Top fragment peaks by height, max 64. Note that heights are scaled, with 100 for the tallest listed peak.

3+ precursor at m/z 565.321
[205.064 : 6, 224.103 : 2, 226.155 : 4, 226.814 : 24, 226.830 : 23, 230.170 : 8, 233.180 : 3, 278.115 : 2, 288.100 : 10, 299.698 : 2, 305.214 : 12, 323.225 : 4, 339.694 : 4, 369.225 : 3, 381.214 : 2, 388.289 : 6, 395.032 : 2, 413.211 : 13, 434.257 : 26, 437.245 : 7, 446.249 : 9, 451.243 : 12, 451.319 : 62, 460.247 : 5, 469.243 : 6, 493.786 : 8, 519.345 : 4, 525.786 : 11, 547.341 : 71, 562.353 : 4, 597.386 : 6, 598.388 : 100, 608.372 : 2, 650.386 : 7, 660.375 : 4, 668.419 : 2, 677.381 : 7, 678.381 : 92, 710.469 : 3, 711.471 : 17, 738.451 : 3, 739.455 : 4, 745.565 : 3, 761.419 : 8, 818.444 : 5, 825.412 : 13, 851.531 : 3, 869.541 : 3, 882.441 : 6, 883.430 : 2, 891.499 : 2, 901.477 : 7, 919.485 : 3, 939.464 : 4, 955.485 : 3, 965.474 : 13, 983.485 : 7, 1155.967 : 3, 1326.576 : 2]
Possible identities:
1. (tmtpro)-ELMM(ox)GTIFK(tmtpro) (confidence 75%)
2. (tmtpro)-ELMM(ox)GTLFK(tmtpro) (confidence 25%)
Precursor neutral mass: 1692.941 Da
Assigned peaks (first sequence):
- 451.319: y1
- 598.388: y2
- 299.698: y2^2
- 711.471: y3
- 869.541: y5
- 434.257: b1
- 547.341: b2
- 678.381: b3
- 825.412: b4
- 882.441: b5
- 983.485: b6
- 851.531: y5-18
- 660.375: b3-18
- 761.419: b4-64
- 818.444: b5-64
- 919.485: b6-64
- 965.474: b6-18
- 519.345: a2
- 650.386: a3
- 955.485: a6
- 205.064: int. M(ox)G
- 305.214: intact tag

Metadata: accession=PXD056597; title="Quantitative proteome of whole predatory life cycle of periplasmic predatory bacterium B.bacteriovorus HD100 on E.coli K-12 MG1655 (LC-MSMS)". Species: Bdellovibrio bacteriovorus HD100. Conditions of this sample: strain: HD100 and K-12 MG1655; material: cell pellet; genotype: wild type; medium: Ca/HEPES buffer. Digestion of the proteins employed trypsin. These spectra were measured on Orbitrap Fusion Lumos.